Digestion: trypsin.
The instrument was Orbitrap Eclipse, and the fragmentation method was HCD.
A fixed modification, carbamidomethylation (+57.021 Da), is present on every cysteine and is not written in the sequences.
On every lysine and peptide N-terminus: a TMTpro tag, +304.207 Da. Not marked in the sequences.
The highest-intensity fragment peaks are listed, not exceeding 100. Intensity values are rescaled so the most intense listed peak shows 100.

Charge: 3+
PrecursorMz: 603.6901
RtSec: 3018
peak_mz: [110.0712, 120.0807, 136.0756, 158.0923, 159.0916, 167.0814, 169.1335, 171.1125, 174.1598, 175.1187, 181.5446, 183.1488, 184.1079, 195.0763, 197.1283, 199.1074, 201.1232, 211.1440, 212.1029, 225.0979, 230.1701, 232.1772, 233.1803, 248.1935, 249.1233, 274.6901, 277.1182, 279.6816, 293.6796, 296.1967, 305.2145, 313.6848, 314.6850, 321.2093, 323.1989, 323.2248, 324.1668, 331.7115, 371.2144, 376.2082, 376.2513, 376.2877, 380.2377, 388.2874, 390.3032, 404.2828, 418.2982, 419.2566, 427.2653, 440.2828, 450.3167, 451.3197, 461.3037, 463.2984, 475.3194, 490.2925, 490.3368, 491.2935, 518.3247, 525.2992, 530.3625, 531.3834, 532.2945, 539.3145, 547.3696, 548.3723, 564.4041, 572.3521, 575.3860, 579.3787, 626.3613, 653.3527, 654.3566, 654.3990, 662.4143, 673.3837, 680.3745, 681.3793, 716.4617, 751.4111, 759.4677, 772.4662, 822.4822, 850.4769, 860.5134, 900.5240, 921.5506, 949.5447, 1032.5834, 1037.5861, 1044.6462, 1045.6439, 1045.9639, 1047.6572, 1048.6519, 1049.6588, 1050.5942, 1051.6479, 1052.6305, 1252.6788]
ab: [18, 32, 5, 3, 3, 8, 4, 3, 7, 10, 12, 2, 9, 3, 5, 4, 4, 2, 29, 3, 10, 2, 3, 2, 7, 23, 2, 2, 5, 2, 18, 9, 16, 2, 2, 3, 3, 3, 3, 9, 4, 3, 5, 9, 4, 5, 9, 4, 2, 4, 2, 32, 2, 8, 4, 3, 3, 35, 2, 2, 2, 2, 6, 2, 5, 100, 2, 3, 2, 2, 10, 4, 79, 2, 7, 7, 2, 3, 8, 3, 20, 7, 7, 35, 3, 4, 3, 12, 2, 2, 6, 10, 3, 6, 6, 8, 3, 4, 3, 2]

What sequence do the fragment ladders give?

The precursor ion at m/z 603.6901 carries charge 3+, so its neutral mass is 1808.048 Da.

Here is the y series, read from the C-terminus and starting from water plus a proton (19.018):
y1 451.3197: +432.3019 = K(+304.21)
y2 548.3723: +97.0526 = P
y3 662.4143: +114.0420 = N
y4 759.4677: +97.0534 = P
y5 860.5134: +101.0457 = T
From the last y ion to the whole peptide (MH+): 948.54 = an open gap

b fragments, read from the N-terminus, starting with one proton (1.007):
b1 491.2935: +490.2862 = W with the terminal +304.21
b2 654.3566: +163.0631 = Y
b3 751.4111: +97.0545 = P
b4 850.4769: +99.0658 = V
b5 949.5447: +99.0678 = V
b6 1050.5942: +101.0495 = T

WYPVVTPNPK is the matched peptide, and its calculated mass is 1808.048 Da.

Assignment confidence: high, 99%
Explained peaks: 451.32: y_1+; 548.37: y_2+; 274.69: y_2++; 662.41: y_3+; 331.71: y_3++; 759.47: y_4+; 380.24: y_4++; 860.51: y_5+; 491.29: b_1+; 654.36: b_2+; 751.41: b_3+; 850.48: b_4+; 949.54: b_5+; 1050.59: b_6+; 530.36: y_2-H2O+; 323.20: y_3-NH3++; 1032.58: b_6-H2O+; 463.30: a_1+; 626.36: a_2+; 822.48: a_4+; 921.55: a_5+; 169.13: internal-PV-CO; 171.11: internal-TP-CO; 184.11: internal-PN-CO; 197.13: internal-PV; 199.11: internal-TP; 201.12: internal-VT; 212.10: internal-PN; 296.20: internal-PVV; 136.08: imm. Y; 159.09: imm. W; 305.21: cleaved tag